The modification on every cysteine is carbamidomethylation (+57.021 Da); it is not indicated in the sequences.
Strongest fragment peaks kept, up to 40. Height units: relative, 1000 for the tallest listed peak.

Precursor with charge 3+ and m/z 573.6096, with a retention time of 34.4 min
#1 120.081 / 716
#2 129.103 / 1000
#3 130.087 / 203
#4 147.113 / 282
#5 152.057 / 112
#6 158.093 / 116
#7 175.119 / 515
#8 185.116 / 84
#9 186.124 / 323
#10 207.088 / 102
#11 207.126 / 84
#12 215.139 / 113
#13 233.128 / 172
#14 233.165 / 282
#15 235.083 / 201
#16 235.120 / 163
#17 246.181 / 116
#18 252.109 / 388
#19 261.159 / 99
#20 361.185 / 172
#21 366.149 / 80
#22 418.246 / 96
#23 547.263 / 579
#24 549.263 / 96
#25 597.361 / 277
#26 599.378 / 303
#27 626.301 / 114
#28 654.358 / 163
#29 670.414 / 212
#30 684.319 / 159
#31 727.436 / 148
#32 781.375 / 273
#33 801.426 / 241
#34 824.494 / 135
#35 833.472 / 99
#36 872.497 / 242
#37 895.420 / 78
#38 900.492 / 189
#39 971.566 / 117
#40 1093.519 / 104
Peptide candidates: {"FLNHNPTNPHWADR": 0.99}
Modified residues: none
Molecular formula: C77H107N25O21
Theoretical neutral mass: 1717.8073 Da
Mass error: -0.2 ppm
Explained intensity: 37%
Cleavages seen: 8 of 13
Protein: Transketolase (tktA, B4EUH6)
Position in protein: 44-57
Measured neutral mass: 1717.807 Da
Cleavage: one end was not made by the enzyme
Residues the ladder does not order: F1-L2, N3-N5, P6-T7, A12-D13
What each peak is:
#1 120.081 / 716 (imm F)
#2 129.103 / 1000 (none)
#3 130.087 / 203 (none)
#4 147.113 / 282 (none)
#5 152.057 / 112 (none)
#6 158.093 / 116 (y1-NH3)
#7 175.119 / 515 (y1)
#8 185.116 / 84 (none)
#9 186.124 / 323 (none)
#10 207.088 / 102 (none)
#11 207.126 / 84 (none)
#12 215.139 / 113 (none)
#13 233.128 / 172 (none)
#14 233.165 / 282 (a2)
#15 235.083 / 201 (none)
#16 235.120 / 163 (none)
#17 246.181 / 116 (none)
#18 252.109 / 388 (none)
#19 261.159 / 99 (b2)
#20 361.185 / 172 (y3)
#21 366.149 / 80 (internal-NHN)
#22 418.246 / 96 (none)
#23 547.263 / 579 (y4)
#24 549.263 / 96 (none)
#25 597.361 / 277 (none)
#26 599.378 / 303 (none)
#27 626.301 / 114 (b5)
#28 654.358 / 163 (none)
#29 670.414 / 212 (none)
#30 684.319 / 159 (y5)
#31 727.436 / 148 (none)
#32 781.375 / 273 (y6)
#33 801.426 / 241 (none)
#34 824.494 / 135 (none)
#35 833.472 / 99 (none)
#36 872.497 / 242 (none)
#37 895.420 / 78 (y7)
#38 900.492 / 189 (none)
#39 971.566 / 117 (none)
#40 1093.519 / 104 (y9)

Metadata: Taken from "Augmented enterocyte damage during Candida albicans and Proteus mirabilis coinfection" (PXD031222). The study covers Candida albicans and Proteus mirabilis HI4320. Experimental condition: strain: HI4320; medium: KBM cell culture medium; treatment: none (unconditioned medium); time: 5 h. Proteins were digested with trypsin. The instrument in this experiment was Q Exactive HF.